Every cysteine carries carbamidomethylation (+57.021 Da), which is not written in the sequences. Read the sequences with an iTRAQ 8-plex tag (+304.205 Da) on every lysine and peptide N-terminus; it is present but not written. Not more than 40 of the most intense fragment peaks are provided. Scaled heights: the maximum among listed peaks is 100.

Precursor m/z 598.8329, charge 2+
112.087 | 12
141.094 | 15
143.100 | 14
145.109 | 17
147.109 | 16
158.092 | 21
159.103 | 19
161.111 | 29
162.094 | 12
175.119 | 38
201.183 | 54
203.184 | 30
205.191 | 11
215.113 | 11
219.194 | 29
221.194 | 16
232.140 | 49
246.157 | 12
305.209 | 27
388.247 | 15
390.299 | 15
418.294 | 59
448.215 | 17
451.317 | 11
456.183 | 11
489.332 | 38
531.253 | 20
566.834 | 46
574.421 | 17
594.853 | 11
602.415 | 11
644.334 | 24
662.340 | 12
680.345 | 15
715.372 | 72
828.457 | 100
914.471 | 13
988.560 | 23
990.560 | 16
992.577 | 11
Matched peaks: 715.37 (y7-CH4SO), 418.29 (b1), 232.14 (y2), 566.83 (precursor-CH4SO^2), 175.12 (y1), 489.33 (b2), 305.21 (whole tag), 644.33 (y6-CH4SO), 158.09 (y1-NH3), 531.25 (y5-CH4SO), 448.22 (y4), 574.42 (a3), 390.30 (a1), 112.09 (imm(R-NH3)), 602.42 (b3), 215.11 (y2-NH3)
Top hit: IAIM[+15.9949]SEGR
Confidence in the match: 0.99
PTMs: oxidation on M4
Monoisotopic mass: 1195.6538 Da
Precursor mass error: -2.1 ppm
Bonds covered: 6 of 7
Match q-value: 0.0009
Protein's organism: Phaeodactylum tricornutum
Measured neutral mass: 1195.651 Da

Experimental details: The sample was taken from Phaeodactylum tricornutum. The sample: material: cells. Proteins were digested with trypsin. The data come from LTQ Orbitrap Velos.